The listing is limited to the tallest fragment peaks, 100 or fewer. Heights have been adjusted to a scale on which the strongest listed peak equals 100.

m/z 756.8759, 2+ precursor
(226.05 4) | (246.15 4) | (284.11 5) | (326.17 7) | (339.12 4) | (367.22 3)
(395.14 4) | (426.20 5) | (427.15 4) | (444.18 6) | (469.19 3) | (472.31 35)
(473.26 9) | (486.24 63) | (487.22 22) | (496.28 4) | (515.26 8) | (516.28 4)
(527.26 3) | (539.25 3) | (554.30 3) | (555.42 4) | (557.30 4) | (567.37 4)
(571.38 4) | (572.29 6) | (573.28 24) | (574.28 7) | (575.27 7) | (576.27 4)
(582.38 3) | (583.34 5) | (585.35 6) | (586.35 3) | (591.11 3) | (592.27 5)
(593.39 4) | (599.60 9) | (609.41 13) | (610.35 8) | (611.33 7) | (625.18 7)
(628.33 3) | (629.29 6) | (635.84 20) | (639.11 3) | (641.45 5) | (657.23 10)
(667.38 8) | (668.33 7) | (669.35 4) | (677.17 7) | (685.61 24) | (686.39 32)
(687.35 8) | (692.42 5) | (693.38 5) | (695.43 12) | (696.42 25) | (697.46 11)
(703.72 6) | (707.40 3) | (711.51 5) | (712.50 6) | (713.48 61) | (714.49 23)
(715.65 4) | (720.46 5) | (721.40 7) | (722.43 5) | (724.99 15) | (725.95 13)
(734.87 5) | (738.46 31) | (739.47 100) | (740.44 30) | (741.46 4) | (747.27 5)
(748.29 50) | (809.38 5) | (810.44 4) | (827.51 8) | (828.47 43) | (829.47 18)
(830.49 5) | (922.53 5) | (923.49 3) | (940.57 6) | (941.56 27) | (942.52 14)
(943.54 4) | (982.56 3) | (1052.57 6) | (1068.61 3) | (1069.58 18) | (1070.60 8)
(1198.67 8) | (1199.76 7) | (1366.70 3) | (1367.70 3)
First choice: AATAEQLAALC[+57.0215]EHK, confident, 99%
Modified residues: carbamidomethylation on C11 | Molecular formula: C63H105N19O22S | Mass error: -2.0 ppm | Intensity explained: 42% | Source protein: Dihydrofolate synthase/folylpolyglutamate synthase (HNR31_000428, A0A7V9Z461) | Location: 375-388 | Organism: Thermaerobacillus caldiproteolyticus | Residues the ladder does not order: A2-A4, C11-H13
Identified fragments: 573.28 -> y4, 686.39 -> y5 +L, 828.47 -> y7 +AA, 941.56 -> y8 +L, 1069.58 -> y9 +Q, 1198.67 -> y10 +E, 721.40 -> y13²⁺ +ATA, 444.18 -> b5, 572.29 -> b6 +Q, 827.51 -> b9 +LAA, 940.57 -> b10 +L, 1366.70 -> b13 +C[+57.0215]EH, 1052.57 -> y9-NH3, 426.20 -> b5-H2O, 554.30 -> b6-H2O, 667.38 -> b7-H2O, 738.46 -> b8-H2O, 809.38 -> b9-H2O, 922.53 -> b10-H2O, 739.47 -> b8-NH3 or y6-H2O, 748.29 -> p-H2O²⁺, 574.28 -> y4+i, 687.35 -> y5+i, 829.47 -> y7+i, 942.52 -> y8+i, 1070.60 -> y9+i, 1199.76 -> y10+i, 1367.70 -> b13+i

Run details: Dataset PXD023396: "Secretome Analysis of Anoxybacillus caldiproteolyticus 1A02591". The sample was obtained from Thermaerobacillus caldiproteolyticus. Conditions of this sample: strain: 1A02591; material: culture supernatant (secretome); medium: casein medium (0.3% casein, 0.2% yeast extract, artificial seawater, pH 7.5); time: 12 h growth at 55°C; extract: TCA/acetone precipitated proteins, trypsin digest; genome: JAEILW000000000. Protein digestion was performed with trypsin. Instrument: LTQ Orbitrap Elite (fragmentation by CID). Low-resolution MS/MS; allow 0.5 m/z on fragment masses.